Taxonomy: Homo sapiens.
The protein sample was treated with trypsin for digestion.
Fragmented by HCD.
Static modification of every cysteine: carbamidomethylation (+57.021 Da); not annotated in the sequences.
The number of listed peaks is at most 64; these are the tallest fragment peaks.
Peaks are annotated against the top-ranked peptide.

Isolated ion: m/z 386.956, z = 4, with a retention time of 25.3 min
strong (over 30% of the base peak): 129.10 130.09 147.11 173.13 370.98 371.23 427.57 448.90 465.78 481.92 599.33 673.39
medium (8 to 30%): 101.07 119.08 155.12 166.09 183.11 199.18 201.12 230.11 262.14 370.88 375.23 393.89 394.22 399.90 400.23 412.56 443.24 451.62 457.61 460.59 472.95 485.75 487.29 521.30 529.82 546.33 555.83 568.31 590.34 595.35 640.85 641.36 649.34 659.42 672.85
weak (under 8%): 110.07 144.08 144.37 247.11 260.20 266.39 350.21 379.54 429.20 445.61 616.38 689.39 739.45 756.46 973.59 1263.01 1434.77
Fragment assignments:
- 110.07: immonium H
- 129.10: y1-H2O
- 130.09: y1-NH3
- 147.11: y1
- 173.13: a2
- 183.11: b2-H2O
- 201.12: b2
- 247.11: VM[Oxidation] internal
- 262.14: y2
- 370.88: y9+++
- 375.23: y3
- 448.90: y11+++
- 481.92: y12+++
- 487.29: y8++
- 599.33: y10++
- 640.85: y11-CH4SO++
- 672.85: y11++
Best candidate: TVM[Oxidation]SHLDRTILDK
Certainty: 99%
Molecular formula: C65H113N19O22S | Monoisotopic mass: 1543.8028 Da | Share of listed intensity explained: 44% | Cleavages seen: 8 of 12 | Species: Homo sapiens | Precursor neutral mass: 1543.795 Da | Stretches of unproven order: L6-I10